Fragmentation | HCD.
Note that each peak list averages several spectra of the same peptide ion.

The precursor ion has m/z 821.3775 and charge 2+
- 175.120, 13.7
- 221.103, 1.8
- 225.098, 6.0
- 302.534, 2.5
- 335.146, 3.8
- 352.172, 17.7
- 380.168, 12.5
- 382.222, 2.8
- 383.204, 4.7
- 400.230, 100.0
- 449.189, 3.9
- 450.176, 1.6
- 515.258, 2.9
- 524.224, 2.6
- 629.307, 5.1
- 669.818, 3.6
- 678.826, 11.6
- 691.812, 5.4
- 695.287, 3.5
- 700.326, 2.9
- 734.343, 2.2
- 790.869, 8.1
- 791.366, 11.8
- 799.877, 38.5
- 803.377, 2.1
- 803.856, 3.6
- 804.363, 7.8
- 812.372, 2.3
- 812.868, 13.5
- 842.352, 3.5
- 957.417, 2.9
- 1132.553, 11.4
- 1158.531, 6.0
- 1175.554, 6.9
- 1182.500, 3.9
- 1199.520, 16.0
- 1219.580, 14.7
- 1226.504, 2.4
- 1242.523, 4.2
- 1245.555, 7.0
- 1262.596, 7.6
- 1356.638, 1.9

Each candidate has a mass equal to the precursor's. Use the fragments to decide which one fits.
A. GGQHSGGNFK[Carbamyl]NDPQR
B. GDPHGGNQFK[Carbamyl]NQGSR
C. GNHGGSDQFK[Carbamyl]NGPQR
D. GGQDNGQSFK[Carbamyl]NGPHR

GGQHSGGNFK[Carbamyl]NDPQR, choice A. Matches (b and y ions) = 12 for A, 2 for B, 6 for C and 3 for D.

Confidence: 0.99
Assigned peaks: y1 (175.120); b3-H2O (225.098); a4 (352.172); b4 (380.168); y3-H2O (382.222); y3-NH3 (383.204); y3 (400.230); b5-H2O (449.189); b5-NH3 (450.176); y4 (515.258); b6 (524.224); y5 (629.307); y12-NH3^2 (691.812); b8 (695.287); y12^2 (700.326); precursor-H2O^2 (812.372); precursor-NH3^2 (812.868); b9 (842.352); y10-NH3 (1158.531); y10 (1175.554); b12 (1242.523); y11-NH3 (1245.555); y11 (1262.596)